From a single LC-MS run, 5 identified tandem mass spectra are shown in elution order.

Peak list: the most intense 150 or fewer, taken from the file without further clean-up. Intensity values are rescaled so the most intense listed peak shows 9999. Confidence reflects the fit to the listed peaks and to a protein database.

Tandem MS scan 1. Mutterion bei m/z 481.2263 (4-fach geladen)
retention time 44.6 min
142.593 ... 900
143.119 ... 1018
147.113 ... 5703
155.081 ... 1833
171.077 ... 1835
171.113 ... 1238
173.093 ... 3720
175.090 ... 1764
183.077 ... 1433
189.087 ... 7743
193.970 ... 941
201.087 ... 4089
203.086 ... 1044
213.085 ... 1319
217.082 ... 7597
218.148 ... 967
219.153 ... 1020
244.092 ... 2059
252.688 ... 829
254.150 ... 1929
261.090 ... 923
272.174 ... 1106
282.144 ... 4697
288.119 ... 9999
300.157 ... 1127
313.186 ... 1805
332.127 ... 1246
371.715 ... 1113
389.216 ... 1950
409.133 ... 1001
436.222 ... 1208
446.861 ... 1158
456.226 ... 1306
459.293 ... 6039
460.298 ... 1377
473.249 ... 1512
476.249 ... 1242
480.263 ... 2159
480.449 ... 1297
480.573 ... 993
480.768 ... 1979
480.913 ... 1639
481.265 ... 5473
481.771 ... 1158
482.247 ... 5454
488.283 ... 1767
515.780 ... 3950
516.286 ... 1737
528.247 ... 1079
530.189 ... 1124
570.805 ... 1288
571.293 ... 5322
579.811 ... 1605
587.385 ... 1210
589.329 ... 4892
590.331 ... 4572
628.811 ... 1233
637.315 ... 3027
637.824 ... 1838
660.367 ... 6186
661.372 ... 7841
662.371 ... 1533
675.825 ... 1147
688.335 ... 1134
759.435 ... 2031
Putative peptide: SEAMETDQANEEKPSKK
Chance of being right: 0.99
Theoretical neutral mass: 1920.8735 Da
From protein: Actin-like protein 6A (NEMVEDRAFT_v1g157748, A7REX7)
Residues whose order the peaks leave open: S1-E2, M4-T6, A9-E12, P14-K16
Annotation: y1 (147.113), internal EA-CO (173.093), internal AM-CO (175.090), internal EA-H2O (183.077), a2 (189.087), internal EA (201.087), internal AM (203.086), b2 (217.082), internal DQ (244.092), internal ME (261.090), b3 (288.119), internal KPS (313.186), internal EAM (332.127), y4 (459.293), y4 M+1 (460.298), y9++ (515.780), y9++ M+1 (516.286), b5-H2O (530.189), y10-H2O++ (570.805), y10-NH3++ (571.293), y10++ (579.811), y5 (587.385), y11-NH3++ (628.811), y11++ (637.315)

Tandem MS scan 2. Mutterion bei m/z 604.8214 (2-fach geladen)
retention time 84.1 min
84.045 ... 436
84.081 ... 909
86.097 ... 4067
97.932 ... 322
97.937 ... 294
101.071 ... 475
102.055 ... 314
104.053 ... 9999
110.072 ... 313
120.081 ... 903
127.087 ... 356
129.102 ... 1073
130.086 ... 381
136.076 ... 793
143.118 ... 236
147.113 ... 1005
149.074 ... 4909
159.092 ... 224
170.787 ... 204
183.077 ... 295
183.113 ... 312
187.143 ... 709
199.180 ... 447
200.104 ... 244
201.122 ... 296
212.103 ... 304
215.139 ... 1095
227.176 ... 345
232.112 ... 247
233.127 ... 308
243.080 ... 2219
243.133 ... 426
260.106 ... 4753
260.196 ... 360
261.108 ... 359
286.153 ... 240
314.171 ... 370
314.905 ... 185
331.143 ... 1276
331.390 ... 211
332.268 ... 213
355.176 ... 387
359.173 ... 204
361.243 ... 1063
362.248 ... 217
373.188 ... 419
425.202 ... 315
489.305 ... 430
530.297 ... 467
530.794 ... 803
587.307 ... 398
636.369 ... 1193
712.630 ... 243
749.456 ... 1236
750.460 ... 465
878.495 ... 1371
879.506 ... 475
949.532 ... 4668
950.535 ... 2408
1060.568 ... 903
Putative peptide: MQAELFQTLK
Chance of being right: 0.99
Theoretical neutral mass: 1207.6271 Da
Residues whose order the peaks leave open: M1-Q2
Annotation: immonium E-H2O (84.045), immonium K-NH3 (84.081), immonium L/I (86.097), immonium Q (101.071), immonium E (102.055), immonium M (104.053), immonium F (120.081), y1-H2O (129.102), y1-NH3 (130.086), y1 (147.113), internal TL-CO (187.143), internal QA (200.104), internal TL (215.139), a2 (232.112), b2-NH3 (243.080), internal EL (243.133), b2 (260.106), y2 (260.196), b2 M+1 (261.108), internal AEL (314.171), b3 (331.143), y3 (361.243), y3 M+1 (362.248), y4 (489.305), y9-H2O++ (530.297), y5 (636.369), y6 (749.456), y6 M+1 (750.460), y7 (878.495), y7 M+1 (879.506), y8 (949.532), y8 M+1 (950.535), y9-NH3 (1060.568)

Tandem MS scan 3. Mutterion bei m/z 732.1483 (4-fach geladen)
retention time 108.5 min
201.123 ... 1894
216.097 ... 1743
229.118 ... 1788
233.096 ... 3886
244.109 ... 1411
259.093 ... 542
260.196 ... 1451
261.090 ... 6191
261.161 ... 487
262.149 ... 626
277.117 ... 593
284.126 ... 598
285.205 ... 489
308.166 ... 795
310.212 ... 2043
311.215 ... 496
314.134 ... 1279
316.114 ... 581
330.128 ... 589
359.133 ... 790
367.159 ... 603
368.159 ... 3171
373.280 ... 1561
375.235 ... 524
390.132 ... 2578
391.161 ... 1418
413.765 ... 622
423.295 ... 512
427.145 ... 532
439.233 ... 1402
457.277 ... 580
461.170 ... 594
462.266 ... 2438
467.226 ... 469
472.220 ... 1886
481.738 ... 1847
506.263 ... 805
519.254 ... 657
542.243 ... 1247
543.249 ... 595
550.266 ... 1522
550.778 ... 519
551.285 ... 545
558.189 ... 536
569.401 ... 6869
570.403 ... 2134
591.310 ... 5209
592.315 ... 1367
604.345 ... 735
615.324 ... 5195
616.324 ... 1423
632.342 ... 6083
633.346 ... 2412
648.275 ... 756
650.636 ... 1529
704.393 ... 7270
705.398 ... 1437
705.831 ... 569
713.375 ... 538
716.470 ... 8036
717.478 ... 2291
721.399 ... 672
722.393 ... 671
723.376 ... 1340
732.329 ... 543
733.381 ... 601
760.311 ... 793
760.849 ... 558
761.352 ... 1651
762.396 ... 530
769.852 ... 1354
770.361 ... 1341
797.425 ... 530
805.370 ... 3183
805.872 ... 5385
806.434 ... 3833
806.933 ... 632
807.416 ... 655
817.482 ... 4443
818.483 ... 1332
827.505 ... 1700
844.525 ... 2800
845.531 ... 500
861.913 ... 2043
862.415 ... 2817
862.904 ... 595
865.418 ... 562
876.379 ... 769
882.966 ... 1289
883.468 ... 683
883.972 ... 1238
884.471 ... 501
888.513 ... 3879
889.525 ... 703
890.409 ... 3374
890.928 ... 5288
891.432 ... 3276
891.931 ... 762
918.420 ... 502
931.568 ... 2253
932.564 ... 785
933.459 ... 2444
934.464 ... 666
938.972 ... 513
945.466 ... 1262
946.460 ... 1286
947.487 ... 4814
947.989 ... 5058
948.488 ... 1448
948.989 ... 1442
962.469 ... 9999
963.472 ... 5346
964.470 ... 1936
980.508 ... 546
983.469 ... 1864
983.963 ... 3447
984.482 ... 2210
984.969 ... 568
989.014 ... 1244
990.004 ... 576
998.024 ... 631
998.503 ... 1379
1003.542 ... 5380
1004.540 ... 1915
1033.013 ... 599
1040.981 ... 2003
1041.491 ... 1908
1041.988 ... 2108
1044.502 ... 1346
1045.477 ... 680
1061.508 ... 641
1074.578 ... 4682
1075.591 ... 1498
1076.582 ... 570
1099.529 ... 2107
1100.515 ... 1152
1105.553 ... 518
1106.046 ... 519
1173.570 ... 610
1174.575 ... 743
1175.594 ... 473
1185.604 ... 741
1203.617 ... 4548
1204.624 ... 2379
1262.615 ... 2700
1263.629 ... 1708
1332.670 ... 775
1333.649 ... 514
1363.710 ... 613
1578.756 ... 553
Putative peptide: KNEFIPTDLDIRPAPGETSQFPVLIK
Chance of being right: 0.90
Theoretical neutral mass: 2924.5648 Da
From protein: Peptidase M16 middle/third domain-containing protein (NEMVEDRAFT_v1g148988, A7T7K7)
Residues whose order the peaks leave open: K1-F4, P6-D8, L9-D10, I11-G16, P22-V23, I25-K26
Annotation: y2 (260.196), internal PGE (284.126), y5++ (285.205), internal PVL (310.212), internal PVL M+1 (311.215), internal PTD (314.134), y3 (373.280), internal NEF (391.161), internal PVLI (423.295), y8-H2O++ (457.277), b4 (519.254), internal PTDLD (542.243), internal PTDLD M+1 (543.249), y5 (569.401), y5 M+1 (570.403), a5 (604.345), b5 (632.342), b5 M+1 (633.346), b12-NH3++ (713.375), y6 (716.470), y6 M+1 (717.478), b14-NH3++ (797.425), y7-NH3 (827.505), y7 (844.525), y7 M+1 (845.531), b16++ (882.966), b16++ M+1 (883.468), b16++ M+2 (883.972), b16++ M+3 (884.471), y8 (931.568), y8 M+1 (932.564), b17-NH3++ (938.972), b8 (945.466), b17++ (947.487), b17++ M+1 (947.989), b17++ M+2 (948.488), b17++ M+3 (948.989), b18-H2O++ (989.014), b18++ (998.024), b19-NH3++ (1033.013), b20++ (1105.553), b20++ M+1 (1106.046), b10 (1173.570), b10 M+1 (1174.575)
Further peaks fit a co-eluting peptide: MEEADALIESLSR, 2+, precursor 732.35. Ions: b2 (261.090), y2 (262.149), y3 (375.235), b3 (390.132), b4 (461.170), y4 (462.266), y5 (591.310), y6 (704.393), y8 (888.513), y9 (1003.542), y10 (1074.578), y11 (1203.617)

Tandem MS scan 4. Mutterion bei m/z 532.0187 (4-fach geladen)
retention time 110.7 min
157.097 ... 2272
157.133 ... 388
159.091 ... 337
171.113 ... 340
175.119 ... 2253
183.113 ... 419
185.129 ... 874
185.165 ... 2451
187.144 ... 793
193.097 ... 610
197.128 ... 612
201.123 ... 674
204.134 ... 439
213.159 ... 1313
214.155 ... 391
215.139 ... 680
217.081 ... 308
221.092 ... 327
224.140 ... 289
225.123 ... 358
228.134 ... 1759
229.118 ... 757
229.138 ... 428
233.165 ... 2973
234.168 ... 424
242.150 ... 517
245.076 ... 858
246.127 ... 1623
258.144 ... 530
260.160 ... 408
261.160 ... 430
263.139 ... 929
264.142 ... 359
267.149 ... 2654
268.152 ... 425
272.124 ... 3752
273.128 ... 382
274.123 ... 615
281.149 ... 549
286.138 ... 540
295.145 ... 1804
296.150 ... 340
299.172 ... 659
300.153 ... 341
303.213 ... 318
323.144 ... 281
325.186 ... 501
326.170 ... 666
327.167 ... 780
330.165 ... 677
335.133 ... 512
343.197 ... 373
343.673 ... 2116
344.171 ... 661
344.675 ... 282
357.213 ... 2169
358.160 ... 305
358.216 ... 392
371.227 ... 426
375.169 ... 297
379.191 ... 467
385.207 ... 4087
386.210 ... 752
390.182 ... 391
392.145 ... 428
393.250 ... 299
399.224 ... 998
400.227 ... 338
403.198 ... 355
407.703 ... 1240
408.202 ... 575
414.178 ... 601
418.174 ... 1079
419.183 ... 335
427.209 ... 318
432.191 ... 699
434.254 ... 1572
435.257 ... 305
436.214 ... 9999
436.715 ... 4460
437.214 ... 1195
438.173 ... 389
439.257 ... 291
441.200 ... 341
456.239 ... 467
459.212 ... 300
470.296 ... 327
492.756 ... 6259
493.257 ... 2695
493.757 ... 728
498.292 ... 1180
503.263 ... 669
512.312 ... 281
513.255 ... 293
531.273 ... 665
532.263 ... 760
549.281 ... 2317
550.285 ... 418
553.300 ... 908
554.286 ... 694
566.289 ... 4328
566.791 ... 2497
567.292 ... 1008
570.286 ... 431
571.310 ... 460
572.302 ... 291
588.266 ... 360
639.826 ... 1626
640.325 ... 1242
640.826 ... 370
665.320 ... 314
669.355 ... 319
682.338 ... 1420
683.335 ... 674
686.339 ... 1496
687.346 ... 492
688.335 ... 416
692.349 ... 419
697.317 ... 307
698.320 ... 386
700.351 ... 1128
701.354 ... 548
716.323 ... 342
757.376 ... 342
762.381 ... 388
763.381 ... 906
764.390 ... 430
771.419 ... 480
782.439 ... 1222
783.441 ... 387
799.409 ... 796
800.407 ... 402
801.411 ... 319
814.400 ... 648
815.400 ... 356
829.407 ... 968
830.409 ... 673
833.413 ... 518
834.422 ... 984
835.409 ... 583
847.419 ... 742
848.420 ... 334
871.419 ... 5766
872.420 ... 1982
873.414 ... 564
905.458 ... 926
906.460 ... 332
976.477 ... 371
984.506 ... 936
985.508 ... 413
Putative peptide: QLTLDEFFFIGGAHDMKR
Chance of being right: 0.99
Theoretical neutral mass: 2124.0462 Da
From protein: Neurexin-4 (NEMVEDRAFT_v1g240263, A7RRW5)
Residues whose order the peaks leave open: Q1-L2, L4-D5
Annotation: internal IG (171.113), y1 (175.119), internal LT-CO (187.144), internal LT-H2O (197.128), internal LD-CO (201.123), a2 (214.155), internal LT (215.139), internal DE-CO (217.081), b2-H2O (224.140), b2-NH3 (225.123), internal IGG (228.134), internal LD (229.118), internal IGG M+1 (229.138), internal FI-CO (233.165), internal FI-CO M+1 (234.168), b2 (242.150), internal DE (245.076), internal FI (261.160), internal FF-CO (267.149), internal FF-CO M+1 (268.152), internal FF (295.145), internal FF M+1 (296.150), internal IGGA (299.172), y2 (303.213), internal GGAH (323.144), b3-H2O (325.186), b3-NH3 (326.170), internal TLD (330.165), b3 (343.197), y5++ (343.673), y5++ M+1 (344.171), y5++ M+2 (344.675), internal LDE (358.160), internal DMK (375.169), y6++ (379.191), internal DEF (392.145), y7++ (407.703), y7++ M+1 (408.202), y8-H2O++ (427.209), y3 (434.254), y3 M+1 (435.257), y8++ (436.214), y8++ M+1 (436.715), y8++ M+2 (437.214), b4-NH3 (439.257), y9++ (492.756), y9++ M+1 (493.257), y9++ M+2 (493.757), y4-H2O (531.273), y4 (549.281), y4 M+1 (550.285), b5-H2O (553.300), b5-NH3 (554.286), y10++ (566.289), y10++ M+1 (566.791), y10++ M+2 (567.292), b5 (571.310), y11++ (639.826), y11++ M+1 (640.325), y11++ M+2 (640.826), b6-H2O (682.338), y5 (686.339), y5 M+1 (687.346), b6 (700.351), b6 M+1 (701.354), y6 (757.376), y7 (814.400), y7 M+1 (815.400), b7-H2O (829.407), b7-H2O M+1 (830.409), b7 (847.419), b7 M+1 (848.420), y8 (871.419), y8 M+1 (872.420), b8-H2O (976.477), y9 (984.506), y9 M+1 (985.508)

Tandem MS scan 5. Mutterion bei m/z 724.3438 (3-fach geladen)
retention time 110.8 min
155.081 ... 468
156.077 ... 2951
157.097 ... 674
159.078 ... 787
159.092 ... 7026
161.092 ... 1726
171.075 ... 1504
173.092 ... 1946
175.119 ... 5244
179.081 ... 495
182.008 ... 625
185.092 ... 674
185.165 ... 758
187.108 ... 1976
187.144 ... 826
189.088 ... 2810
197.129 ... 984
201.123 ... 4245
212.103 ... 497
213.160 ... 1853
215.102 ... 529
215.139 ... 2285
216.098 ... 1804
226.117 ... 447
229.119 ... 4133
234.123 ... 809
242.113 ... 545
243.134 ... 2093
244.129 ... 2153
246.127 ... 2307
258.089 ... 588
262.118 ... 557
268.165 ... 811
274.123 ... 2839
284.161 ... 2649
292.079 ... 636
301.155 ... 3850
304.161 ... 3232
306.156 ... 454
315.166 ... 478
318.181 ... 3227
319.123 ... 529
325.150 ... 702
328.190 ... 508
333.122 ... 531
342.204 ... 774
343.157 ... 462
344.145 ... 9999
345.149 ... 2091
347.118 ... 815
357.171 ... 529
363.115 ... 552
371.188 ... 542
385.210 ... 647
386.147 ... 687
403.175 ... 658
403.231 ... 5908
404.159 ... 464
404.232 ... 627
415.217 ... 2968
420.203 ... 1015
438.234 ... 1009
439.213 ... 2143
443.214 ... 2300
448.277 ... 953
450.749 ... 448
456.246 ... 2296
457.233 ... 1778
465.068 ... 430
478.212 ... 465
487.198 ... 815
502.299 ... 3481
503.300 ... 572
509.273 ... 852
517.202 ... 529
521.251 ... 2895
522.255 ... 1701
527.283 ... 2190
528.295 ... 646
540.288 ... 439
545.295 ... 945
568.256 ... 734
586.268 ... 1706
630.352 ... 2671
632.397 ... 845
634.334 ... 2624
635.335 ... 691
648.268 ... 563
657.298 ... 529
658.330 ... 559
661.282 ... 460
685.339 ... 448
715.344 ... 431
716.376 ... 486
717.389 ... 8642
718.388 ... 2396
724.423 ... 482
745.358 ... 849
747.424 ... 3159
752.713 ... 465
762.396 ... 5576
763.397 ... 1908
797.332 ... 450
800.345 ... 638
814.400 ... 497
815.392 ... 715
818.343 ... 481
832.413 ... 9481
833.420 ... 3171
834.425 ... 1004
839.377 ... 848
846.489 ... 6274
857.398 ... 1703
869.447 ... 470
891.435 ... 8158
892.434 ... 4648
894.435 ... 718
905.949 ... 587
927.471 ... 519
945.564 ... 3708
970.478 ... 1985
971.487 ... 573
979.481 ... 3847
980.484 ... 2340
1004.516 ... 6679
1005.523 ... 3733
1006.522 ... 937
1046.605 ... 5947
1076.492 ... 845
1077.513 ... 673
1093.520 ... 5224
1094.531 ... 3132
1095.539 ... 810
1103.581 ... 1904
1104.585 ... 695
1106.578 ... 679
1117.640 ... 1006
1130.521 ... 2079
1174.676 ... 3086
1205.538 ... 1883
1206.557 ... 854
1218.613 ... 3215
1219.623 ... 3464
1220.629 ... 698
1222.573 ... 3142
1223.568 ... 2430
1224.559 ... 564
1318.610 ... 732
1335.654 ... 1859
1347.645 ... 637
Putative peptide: STLTAAMC(cam)LENFDSQVVER
Chance of being right: 0.99
Theoretical neutral mass: 2170.0035 Da
From protein: Actin-related protein 2/3 complex subunit 4 (NEMVEDRAFT_v1g236559, A7RRG4)
Residues whose order the peaks leave open: S1-T2, L3-A6, M7-C8
Annotation: a2 (161.092), b2-H2O (171.075), y1 (175.119), b2 (189.088), internal TAA-H2O (226.117), internal TAA (244.129), internal AAM (274.123), b3-H2O (284.161), y2 (304.161), internal SQV (315.166), internal AMC(cam) (363.115), b4-H2O (385.210), y3 (403.231), y3 M+1 (404.232), b5-H2O (456.246), y4 (502.299), y4 M+1 (503.300), b6-H2O (527.283), b6 (545.295), y5 (630.352), b7-H2O (658.330), y6 (717.389), y6 M+1 (718.388), y7-H2O (814.400), y7-NH3 (815.392), b8-H2O (818.343), y7 (832.413), y7 M+1 (833.420), y7 M+2 (834.425), y8 (979.481), y8 M+1 (980.484), y9-NH3 (1076.492), y9 (1093.520), y9 M+1 (1094.531), y9 M+2 (1095.539), y10-NH3 (1205.538), y10 (1222.573), y10 M+1 (1223.568), y11-NH3 (1318.610), y11 (1335.654)

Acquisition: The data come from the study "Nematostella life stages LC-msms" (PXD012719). This one is from Nematostella vectensis. The proteins were cleaved with trypsin. Instrument: Q Exactive; fragmentation: HCD.